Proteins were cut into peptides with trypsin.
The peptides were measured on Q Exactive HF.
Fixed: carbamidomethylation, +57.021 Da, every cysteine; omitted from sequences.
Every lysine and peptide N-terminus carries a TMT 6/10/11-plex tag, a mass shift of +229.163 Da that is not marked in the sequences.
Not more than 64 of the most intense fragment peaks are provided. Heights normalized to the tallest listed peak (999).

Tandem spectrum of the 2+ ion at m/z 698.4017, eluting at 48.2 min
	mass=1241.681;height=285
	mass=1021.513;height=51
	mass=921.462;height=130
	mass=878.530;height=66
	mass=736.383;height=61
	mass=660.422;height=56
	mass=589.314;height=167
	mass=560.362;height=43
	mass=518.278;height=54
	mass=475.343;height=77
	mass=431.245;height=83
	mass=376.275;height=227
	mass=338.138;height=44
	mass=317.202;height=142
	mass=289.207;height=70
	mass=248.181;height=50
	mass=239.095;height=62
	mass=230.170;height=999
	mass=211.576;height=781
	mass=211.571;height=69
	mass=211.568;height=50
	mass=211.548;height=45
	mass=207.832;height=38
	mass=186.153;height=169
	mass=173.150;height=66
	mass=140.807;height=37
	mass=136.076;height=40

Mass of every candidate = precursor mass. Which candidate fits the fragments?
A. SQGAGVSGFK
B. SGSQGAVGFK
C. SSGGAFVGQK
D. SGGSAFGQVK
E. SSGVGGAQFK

D; SGGSAFGQVK.

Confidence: near certain, 99%
Matched peaks: 230.170 [cleaved tag] | 376.275 [y1+] | 589.314 [b5+] | 317.202 [b1+] | 921.462 [b8+] | 431.245 [b3+] | 475.343 [y2+] | 289.207 [a1+] | 878.530 [y6+] | 736.383 [b6+] | 660.422 [y4+] | 518.278 [b4+]